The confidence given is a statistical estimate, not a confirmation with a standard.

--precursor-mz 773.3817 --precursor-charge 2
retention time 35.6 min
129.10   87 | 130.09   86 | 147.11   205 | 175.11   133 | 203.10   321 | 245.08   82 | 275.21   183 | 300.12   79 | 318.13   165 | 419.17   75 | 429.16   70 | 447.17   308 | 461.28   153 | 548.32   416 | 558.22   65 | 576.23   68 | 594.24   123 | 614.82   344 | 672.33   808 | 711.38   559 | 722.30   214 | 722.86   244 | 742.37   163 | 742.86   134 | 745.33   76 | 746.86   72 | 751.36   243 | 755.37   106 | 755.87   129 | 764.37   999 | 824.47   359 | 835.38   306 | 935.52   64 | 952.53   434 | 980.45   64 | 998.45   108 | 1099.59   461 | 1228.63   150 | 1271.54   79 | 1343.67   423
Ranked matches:
- TTDEFQIYSWKK - very strong, 99%
Mods: none
Intensity explained: 87%
Backbone bonds with an ion: 11 of 11
Fragment annotation: {"y1": 147.11, "y2": 275.21, "y3": 461.28, "y4": 548.32, "y5": 711.38, "y6": 824.47, "y7": 952.53, "y8": 1099.59, "y9": 1228.63, "y9²⁺": 614.82, "y10": 1343.67, "y10²⁺": 672.33, "y11²⁺": 722.86, "b2": 203.10, "b3": 318.13, "b4": 447.17, "b5": 594.24, "b6": 722.30, "b7": 835.38, "b8": 998.45, "y1-H2O": 129.10, "y1-NH3": 130.09, "b3-H2O": 300.12, "b4-H2O": 429.16, "b5-H2O": 576.23, "a2": 175.11, "a4": 419.17, "precursor-H2O²⁺": 764.37, "internal-DE": 245.08}

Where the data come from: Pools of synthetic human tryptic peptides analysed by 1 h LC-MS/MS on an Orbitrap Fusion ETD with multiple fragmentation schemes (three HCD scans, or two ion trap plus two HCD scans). The sample: run type: standard. The data were collected using HCD fragmentation. The sample consists of synthetic peptides.